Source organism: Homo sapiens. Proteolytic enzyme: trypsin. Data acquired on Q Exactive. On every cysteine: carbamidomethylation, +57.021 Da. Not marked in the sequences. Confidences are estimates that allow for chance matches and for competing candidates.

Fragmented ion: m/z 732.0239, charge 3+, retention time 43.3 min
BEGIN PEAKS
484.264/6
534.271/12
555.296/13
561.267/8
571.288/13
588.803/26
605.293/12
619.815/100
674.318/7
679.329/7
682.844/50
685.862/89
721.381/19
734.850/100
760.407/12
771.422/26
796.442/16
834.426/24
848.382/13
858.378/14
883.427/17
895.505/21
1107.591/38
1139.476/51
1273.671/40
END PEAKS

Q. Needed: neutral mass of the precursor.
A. 2193.050 Da, where the mass equals 3 times (m/z − 1.00728).

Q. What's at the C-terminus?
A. Arginine, written R.

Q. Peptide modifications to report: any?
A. Yes - phosphorylation on S10.

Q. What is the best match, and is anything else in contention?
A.
1) TVVEPEAPPS[Phospho]PDVLQAATHR (prob. 0.99)

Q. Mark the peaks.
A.
y4 484.26
y5 555.30
y11-H3PO4++ 588.80
y13-H3PO4++ 685.86
y14-H3PO4++ 721.38
y13++ 734.85
y7 796.44
y16-H3PO4++ 834.43
y16++ 883.43
y8 895.51
y10 1107.59
y12-H3PO4 1273.67

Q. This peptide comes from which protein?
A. PHD and RING finger domain-containing protein 1 (PHRF1, Q9P1Y6), residues 964 to 983.